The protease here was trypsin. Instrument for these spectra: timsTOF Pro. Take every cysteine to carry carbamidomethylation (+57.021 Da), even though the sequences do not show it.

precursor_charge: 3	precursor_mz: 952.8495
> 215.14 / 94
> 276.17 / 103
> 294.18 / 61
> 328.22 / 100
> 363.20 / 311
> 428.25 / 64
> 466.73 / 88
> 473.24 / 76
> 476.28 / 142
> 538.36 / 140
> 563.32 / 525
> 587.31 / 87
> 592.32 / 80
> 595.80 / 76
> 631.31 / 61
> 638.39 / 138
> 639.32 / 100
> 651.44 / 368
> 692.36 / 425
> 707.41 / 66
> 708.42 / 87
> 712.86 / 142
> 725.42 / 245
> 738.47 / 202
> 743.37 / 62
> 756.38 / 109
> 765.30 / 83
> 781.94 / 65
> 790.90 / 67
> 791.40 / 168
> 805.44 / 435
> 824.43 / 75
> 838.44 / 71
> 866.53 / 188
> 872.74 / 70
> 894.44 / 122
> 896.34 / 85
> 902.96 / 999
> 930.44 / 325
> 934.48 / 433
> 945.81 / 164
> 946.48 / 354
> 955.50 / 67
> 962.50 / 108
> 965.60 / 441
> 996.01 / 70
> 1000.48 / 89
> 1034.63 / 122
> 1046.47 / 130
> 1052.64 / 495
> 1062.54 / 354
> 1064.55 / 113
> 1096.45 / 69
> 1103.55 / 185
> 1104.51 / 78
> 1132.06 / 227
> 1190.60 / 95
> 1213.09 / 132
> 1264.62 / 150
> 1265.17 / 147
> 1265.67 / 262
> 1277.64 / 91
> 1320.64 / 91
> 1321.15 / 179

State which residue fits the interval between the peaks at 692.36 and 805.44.
Observed difference: 113.08. Matching residue: leucine or isoleucine (L/I). Residue mass: 113.08.

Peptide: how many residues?
It contains 26 residues.

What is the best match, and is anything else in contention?
TIIPLLSQVSPPVSFSQQELDSLTTR, probability 0.99

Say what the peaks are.
b2 215.14
y2 276.17
b3 328.22
int. LSQV 428.25
b5 538.36
y10^2+ 595.80
int. PLLSQV 638.39
y11^2+ 639.32
b6 651.44
y6 692.36
y12^2+ 712.86
b7 738.47
y13^2+ 756.38
y7 805.44
b8 866.53
y16-17^2+ 894.44
y16^2+ 902.96
y8 934.48
y17^2+ 946.48
b9 965.60
y18^2+ 996.01
b10-18 1034.63
b10 1052.64
y9 1062.54
y20^2+ 1103.55
y10 1190.60
y23^2+ 1265.17
y23^2+ isotope 1265.67
y11 1277.64

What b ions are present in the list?
b2, b3, b5, b6, b7, b8, b9 and b10.

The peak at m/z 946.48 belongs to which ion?
m/z: 946.48 | Ion: y17^2+ | Description: the last 17 residues (SPPVSFSQQELDSLTTR), charge 2+